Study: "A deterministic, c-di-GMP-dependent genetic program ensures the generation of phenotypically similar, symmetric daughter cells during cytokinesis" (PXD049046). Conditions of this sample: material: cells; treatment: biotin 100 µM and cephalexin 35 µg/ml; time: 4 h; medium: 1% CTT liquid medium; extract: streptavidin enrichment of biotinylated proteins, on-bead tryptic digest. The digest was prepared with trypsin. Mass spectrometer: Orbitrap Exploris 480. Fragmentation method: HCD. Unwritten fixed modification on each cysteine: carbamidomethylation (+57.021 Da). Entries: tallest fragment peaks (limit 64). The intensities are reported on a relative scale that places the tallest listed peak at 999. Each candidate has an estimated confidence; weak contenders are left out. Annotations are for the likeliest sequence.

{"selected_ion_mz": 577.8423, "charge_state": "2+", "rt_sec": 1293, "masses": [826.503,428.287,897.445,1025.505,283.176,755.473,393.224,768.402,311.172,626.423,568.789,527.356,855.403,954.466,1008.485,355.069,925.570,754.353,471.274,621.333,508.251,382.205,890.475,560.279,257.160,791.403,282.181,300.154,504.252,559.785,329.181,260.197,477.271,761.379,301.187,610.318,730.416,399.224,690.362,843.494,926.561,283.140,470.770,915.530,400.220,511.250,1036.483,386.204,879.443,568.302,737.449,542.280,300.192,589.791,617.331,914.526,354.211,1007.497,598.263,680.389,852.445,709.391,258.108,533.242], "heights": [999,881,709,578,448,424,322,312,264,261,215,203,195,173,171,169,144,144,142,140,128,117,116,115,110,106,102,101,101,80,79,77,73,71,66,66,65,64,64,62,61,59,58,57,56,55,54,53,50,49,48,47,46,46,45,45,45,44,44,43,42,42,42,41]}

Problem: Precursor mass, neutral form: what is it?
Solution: Neutral mass: 1153.670 Da; formula: (m/z − 1.00728) × 2.

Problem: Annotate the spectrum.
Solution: {"260.197": "y2", "282.181": "int(PAL)", "300.154": "int(VAE)", "301.187": "a4", "311.172": "b4-H2O", "329.181": "b4", "382.205": "b5-H2O", "399.224": "int(VAEV)", "400.220": "b5", "428.287": "y4", "511.250": "b6-H2O", "527.356": "y5", "610.318": "b7-H2O", "626.423": "y6", "709.391": "b8-H2O", "737.449": "y7-H2O", "755.473": "y7", "826.503": "y8", "925.570": "y9"}

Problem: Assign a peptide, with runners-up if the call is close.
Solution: AGTVAEVVPALK
Confidence: 99%
Apparently also in the isolation window: KQEFLDFAR/2 at m/z 577.30, with b2 257.160, b3 386.204, y3 393.224, y4 508.251, y5 621.333, b6 761.379, y6 768.402, y7 897.445, y8 1025.505